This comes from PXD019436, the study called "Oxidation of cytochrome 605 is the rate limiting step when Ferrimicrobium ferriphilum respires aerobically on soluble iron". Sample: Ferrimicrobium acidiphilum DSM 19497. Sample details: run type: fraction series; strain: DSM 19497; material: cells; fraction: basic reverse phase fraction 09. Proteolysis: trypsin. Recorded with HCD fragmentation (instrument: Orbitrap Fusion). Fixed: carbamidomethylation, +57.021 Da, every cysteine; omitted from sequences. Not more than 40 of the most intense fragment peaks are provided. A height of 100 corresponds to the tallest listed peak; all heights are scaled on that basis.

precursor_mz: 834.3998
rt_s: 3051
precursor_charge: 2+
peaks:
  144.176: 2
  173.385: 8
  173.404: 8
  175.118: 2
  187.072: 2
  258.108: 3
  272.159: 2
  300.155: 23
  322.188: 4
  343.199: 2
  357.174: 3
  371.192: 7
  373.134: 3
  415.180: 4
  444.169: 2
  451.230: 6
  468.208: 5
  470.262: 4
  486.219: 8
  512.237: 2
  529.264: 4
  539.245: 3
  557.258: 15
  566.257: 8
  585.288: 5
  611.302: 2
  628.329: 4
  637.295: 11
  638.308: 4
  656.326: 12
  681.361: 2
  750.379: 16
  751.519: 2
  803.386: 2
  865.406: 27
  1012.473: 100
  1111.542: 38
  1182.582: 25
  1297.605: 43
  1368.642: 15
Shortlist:
1. ADLADAVFDLADEFR (99%)
Modified residues: none | Chemical formula: C74H110N18O26 | Backbone bonds with an ion: 13 of 14 | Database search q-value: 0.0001 | Protein match: ChbG/HpnK family deacetylase (FEAC_01500, A0A0D8FY14) | Neutral mass: 1666.785 Da | Order not shown by the fragments: A1-D2
Marked peaks:
m/z 175.118: y1+
m/z 187.072: b2+
m/z 258.108: int. ADA
m/z 272.159: a3+
m/z 300.155: b3+
m/z 322.188: y2+
m/z 343.199: a4+
m/z 357.174: int. ADAV
m/z 371.192: b4+
m/z 415.180: int. DLAD
m/z 451.230: y3+
m/z 468.208: b5-H2O+
m/z 486.219: b5+
m/z 529.264: a6+
m/z 539.245: b6-H2O+
m/z 557.258: b6+
m/z 566.257: y4+
m/z 628.329: a7+
m/z 637.295: y5+
m/z 638.308: b7-H2O+
m/z 656.326: b7+
m/z 750.379: y6+
m/z 803.386: b8+
m/z 865.406: y7+
m/z 1012.473: y8+
m/z 1111.542: y9+
m/z 1182.582: y10+
m/z 1297.605: y11+
m/z 1368.642: y12+